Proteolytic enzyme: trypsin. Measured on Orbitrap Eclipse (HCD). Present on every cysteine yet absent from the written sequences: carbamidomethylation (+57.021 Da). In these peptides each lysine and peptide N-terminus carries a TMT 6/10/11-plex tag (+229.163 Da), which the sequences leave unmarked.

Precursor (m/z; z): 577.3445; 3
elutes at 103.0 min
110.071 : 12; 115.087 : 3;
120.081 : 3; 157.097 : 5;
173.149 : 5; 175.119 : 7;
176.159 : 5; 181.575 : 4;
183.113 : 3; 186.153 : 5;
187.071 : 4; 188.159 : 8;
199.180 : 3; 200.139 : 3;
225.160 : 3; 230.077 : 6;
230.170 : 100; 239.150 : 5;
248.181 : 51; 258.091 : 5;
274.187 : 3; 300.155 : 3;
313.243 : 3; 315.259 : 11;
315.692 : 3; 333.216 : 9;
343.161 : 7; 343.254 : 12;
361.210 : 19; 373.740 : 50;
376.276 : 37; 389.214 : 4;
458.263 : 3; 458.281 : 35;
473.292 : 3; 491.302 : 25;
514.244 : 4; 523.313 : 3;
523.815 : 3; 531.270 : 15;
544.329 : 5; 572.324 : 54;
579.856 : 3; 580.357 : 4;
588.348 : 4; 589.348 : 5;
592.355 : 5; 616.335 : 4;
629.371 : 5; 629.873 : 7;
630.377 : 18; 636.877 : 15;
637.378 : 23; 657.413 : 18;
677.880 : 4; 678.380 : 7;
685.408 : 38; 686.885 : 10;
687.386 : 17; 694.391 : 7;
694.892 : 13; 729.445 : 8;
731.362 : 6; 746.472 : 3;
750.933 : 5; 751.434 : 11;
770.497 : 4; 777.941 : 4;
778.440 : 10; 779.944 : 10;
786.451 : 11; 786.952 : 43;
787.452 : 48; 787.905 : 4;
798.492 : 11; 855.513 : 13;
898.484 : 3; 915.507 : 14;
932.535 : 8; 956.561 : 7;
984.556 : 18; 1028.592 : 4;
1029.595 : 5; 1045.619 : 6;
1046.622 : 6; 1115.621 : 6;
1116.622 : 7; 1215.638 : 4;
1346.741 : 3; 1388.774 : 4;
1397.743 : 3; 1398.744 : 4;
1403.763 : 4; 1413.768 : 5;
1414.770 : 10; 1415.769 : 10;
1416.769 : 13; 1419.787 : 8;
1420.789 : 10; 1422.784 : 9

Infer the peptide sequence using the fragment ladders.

The precursor m/z of 577.3445 at charge 3+ translates to a neutral mass of 1729.012 Da.

Here is the y series, read from the C-terminus and starting from water plus a proton (19.018):
y1 376.276: +357.258 = K(+229.16)
y2 491.302: +115.026 = D
y4 746.472: +255.170 = possibly R + V (order not shown)
y ion 932.535: +186.063 = possibly W, or A + D, or E + G (order not shown)
y ion 1045.619: +113.084 = L/I
Subtracting the last y ion from MH+: 684.40 = a stretch of undetermined residues

Starting from a proton (1.007), the b series reads from the N-terminus:
b1 343.254: +342.247 = L/I with the terminal +229.16
b2 458.281: +115.027 = D
b3 572.324: +114.043 = N
b4 685.408: +113.084 = L/I
b5 798.492: +113.084 = L/I
b6 855.513: +57.021 = G
b7 984.556: +129.043 = E

That gives LDNLLGE(255.170 Da)DK; these steps do not settle the rest. L is written for L/I.

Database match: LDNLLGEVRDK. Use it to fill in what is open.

VR weighs 255.170, for the gap of 255.170.
The peptide's calculated mass is 1729.014 Da.

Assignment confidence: high, 99%
What each peak is: 230.170 (tag ion) | 300.155 (internal LGE) | 315.259 (a1) | 315.692 (y3-17^2) | 343.161 (internal DNL) | 343.254 (b1) | 373.740 (y4^2) | 376.276 (y1) | 458.263 (y6-17^2) | 458.281 (b2) | 473.292 (y2-18) | 491.302 (y2) | 523.313 (y7^2) | 523.815 (y7^2 iso1) | 544.329 (a3) | 572.324 (b3) | 579.856 (y8^2) | 580.357 (y8^2 iso1) | 630.377 (y3-17) | 636.877 (y9^2) | 637.378 (y9^2 iso1) | 657.413 (a4) | 677.880 (b10^2) | 685.408 (b4) | 694.391 (y10^2) | 729.445 (y4-17) | 746.472 (y4) | 770.497 (a5) | 798.492 (b5) | 855.513 (b6) | 915.507 (y6-17) | 932.535 (y6) | 956.561 (a7) | 984.556 (b7) | 1028.592 (y7-17) | 1029.595 (y7-17 iso1) | 1045.619 (y7) | 1046.622 (y7 iso1)